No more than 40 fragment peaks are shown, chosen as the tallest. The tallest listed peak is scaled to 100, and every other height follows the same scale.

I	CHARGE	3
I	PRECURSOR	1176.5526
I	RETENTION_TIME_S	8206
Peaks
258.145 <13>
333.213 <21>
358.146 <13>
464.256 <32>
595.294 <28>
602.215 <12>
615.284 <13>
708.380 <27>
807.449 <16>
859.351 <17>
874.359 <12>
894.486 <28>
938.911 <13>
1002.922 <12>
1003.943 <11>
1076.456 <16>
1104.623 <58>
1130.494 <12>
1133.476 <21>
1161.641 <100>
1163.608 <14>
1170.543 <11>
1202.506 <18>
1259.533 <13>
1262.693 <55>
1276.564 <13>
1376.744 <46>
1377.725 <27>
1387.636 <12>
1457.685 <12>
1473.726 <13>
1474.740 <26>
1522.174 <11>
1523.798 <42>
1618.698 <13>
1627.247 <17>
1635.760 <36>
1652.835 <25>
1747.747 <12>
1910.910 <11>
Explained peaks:
ion	m/z
y3	333.213
y4	464.256
y5	595.294
y6	708.380
y7	807.449
y8	894.486
y10	1104.623
y11	1161.641
y12	1262.693
y13	1376.744
y14	1523.798
y15	1652.835
y17	1910.910
y29(2+)	1635.760
b2	258.145
b5	615.284
b7	859.351
b10	1202.506
b11	1259.533
b12	1387.636
b17(2+)	1002.922
b18(2+)	1076.456
b19(2+)	1133.476
y29-NH3(2+)	1627.247
precursor-H2O(3+)	1170.543
PME internal	358.146
PMEED internal	602.215
Peptide: (ac)-SKPMEEDTNQGKTEEEEFNTGPLSVLMMSVK
Probability correct: 90%
PTMs: acetylation on the N-terminus
Elemental formula: C148H239N37O56S3
Monoisotopic mass: 3526.6154 Da
Mass error: +5.8 ppm
Matched intensity: 79%
Cleavages seen: 19 of 30
Residues whose order the peaks leave open: S1-K2, P3-E5, E6-D7, T8-Q10, T13-E14, P22-L23, S29-K31

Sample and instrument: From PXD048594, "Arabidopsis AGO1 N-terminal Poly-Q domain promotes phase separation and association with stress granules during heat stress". The origin of the sample is Arabidopsis thaliana. Experimental condition: material: seedlings, GFP immunoprecipitate. The proteins were cleaved with trypsin. Instrument used: Q Exactive Plus.